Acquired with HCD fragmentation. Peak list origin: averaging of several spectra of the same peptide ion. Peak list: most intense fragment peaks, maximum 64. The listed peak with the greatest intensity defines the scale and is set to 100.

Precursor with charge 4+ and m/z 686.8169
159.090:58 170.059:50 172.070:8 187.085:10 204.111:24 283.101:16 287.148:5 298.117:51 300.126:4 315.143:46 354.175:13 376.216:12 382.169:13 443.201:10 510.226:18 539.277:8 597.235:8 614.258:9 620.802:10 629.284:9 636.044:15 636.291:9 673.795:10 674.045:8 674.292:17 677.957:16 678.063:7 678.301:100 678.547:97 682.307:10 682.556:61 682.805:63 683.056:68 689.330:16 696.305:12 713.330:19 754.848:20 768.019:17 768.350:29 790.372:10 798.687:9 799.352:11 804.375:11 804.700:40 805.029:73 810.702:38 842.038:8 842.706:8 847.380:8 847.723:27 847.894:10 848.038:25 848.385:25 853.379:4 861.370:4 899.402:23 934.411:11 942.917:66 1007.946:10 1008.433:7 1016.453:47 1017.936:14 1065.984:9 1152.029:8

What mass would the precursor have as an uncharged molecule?
The neutral mass is 2743.238 Da, from (m/z − 1.00728) × 4.

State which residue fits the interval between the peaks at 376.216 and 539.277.
The gap amounts to 163.061; the matching residue is tyrosine (Y) at residue mass 163.063.

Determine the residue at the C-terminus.
Lysine, K.

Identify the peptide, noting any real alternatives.
1) WQQGNVFSCSVMHEALHNHYTQK (confident, 99%)

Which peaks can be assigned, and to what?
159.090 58 W immonium
170.059 50 unassigned
172.070 8 internal-GN
187.085 10 unassigned
204.111 24 unassigned
283.101 16 unassigned
287.148 5 a(2)
298.117 51 b(2)-NH3
300.126 4 internal-QGN
315.143 46 b(2)
354.175 13 unassigned
376.216 12 y(3)
382.169 13 unassigned
443.201 10 b(3)
510.226 18 unassigned
539.277 8 y(4)
597.235 8 b(5)-NH3
614.258 9 b(5)
620.802 10 y(10)++
629.284 9 unassigned
636.044 15 unassigned
636.291 9 unassigned
673.795 10 unassigned
674.045 8 unassigned
674.292 17 unassigned
677.957 16 y(17)+++
678.063 7 unassigned
678.301 100 unassigned
678.547 97 unassigned
682.307 10 precursor-H2O++++
682.556 61 precursor-NH3++++
682.805 63 precursor-NH3++++ 13C
683.056 68 precursor-NH3++++ 13C2
689.330 16 y(11)++
696.305 12 b(6)-NH3
713.330 19 b(6)
754.848 20 y(12)++
768.019 17 y(20)+++
768.350 29 y(20)+++ 13C
790.372 10 y(6)
798.687 9 unassigned
799.352 11 unassigned
804.375 11 y(13)++
804.700 40 unassigned
805.029 73 unassigned
810.702 38 y(21)+++
842.038 8 unassigned
842.706 8 unassigned
847.380 8 unassigned
847.723 27 unassigned
847.894 10 y(14)++
848.038 25 unassigned
848.385 25 unassigned
853.379 4 y(22)+++
861.370 4 unassigned
899.402 23 y(15)++
934.411 11 y(16)-NH3++
942.917 66 y(16)++
1007.946 10 y(17)-NH3++
1008.433 7 y(17)-NH3++ 13C
1016.453 47 y(17)++
1017.936 14 unassigned
1065.984 9 y(18)++
1152.029 8 unassigned

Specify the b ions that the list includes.
b2, b3, b5 and b6.

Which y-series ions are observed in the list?
y3, y4, y6, y10, y11, y12, y13, y14, y15, y16, y17, y18, y20, y21 and y22.